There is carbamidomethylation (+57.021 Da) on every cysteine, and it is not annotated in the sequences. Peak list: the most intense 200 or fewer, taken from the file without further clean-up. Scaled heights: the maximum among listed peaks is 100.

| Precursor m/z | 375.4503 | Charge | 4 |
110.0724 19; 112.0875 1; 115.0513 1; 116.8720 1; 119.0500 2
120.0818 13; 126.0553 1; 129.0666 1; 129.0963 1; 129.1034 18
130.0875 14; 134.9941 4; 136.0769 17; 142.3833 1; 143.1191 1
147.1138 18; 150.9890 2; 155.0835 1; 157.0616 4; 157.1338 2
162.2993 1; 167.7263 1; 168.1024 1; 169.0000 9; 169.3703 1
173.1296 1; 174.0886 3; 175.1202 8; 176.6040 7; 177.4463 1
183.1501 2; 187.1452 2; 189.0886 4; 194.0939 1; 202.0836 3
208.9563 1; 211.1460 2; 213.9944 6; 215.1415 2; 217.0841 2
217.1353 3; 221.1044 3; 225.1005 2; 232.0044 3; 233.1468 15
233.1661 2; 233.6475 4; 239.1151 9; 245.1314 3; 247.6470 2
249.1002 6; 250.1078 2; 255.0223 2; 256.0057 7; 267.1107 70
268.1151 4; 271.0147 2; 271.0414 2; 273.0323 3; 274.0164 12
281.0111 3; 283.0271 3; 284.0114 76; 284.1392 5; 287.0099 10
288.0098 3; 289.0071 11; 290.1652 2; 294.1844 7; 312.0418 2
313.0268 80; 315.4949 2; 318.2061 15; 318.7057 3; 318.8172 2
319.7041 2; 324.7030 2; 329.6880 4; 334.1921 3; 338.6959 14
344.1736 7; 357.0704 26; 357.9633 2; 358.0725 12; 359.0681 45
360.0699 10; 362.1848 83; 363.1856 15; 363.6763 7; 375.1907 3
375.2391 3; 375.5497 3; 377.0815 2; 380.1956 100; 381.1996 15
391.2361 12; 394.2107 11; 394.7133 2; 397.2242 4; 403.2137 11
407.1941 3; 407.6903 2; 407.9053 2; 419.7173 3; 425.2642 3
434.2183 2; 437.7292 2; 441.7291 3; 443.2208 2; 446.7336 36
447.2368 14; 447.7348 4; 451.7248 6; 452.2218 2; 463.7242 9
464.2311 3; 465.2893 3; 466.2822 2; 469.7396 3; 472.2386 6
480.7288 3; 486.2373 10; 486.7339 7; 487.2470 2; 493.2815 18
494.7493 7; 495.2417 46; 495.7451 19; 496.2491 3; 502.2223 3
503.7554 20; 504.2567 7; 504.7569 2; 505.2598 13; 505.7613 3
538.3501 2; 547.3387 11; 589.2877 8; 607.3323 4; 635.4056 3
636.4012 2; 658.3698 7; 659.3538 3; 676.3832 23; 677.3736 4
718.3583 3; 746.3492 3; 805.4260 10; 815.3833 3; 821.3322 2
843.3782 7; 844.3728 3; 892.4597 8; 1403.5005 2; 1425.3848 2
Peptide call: HEIINSEERPFK
How sure: very strong, 99%
Modifications: none
Calculated monoisotopic mass: 1497.7576 Da
Precursor error: +9.7 ppm
Protein: Zinc finger protein 23 (ZNF23, P17027)
Position in protein: 158-169
Observed mass: 1497.772 Da
Ion assignments: y1 (147.1138), y2 (294.1844), y3 (391.2361), y4 (547.3387), y5 (676.3832), y5^2 (338.6959), y6 (805.4260), y6^2 (403.2137), y7 (892.4597), y7^2 (446.7336), y8^2 (503.7554), b2 (267.1107), b3 (380.1956), b4 (493.2815), y1-H2O (129.1034), y1-NH3 (130.0875), y5-H2O (658.3698), y5-NH3 (659.3538), y5-H2O^2 (329.6880), y6-H2O^2 (394.2107), y7-H2O^2 (437.7292), y8-H2O^2 (494.7493), y8-NH3^2 (495.2417), b2-H2O (249.1002), b3-H2O (362.1848), a2 (239.1151), a4 (465.2893), NS-CO internal (174.0886), SE-CO internal (189.0886), NS internal (202.0836), SE internal (217.0841), PF-CO internal (217.1353), PF internal (245.1314), imm H (110.0724), imm R-NH3 (112.0875), imm F (120.0818), b2 isotope (268.1151), b3-H2O isotope (363.1856), b3 isotope (381.1996), y6-H2O^2 isotope (394.7133), y7^2 isotope (447.2368), y7^2 2nd isotope (447.7348), y8-NH3^2 isotope (495.7451), y8-NH3^2 2nd isotope (496.2491), y8^2 isotope (504.2567), y8^2 2nd isotope (504.7569)

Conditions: organism=Homo sapiens. The peptides come from proteins digested with trypsin. Fragmentation was carried out by HCD.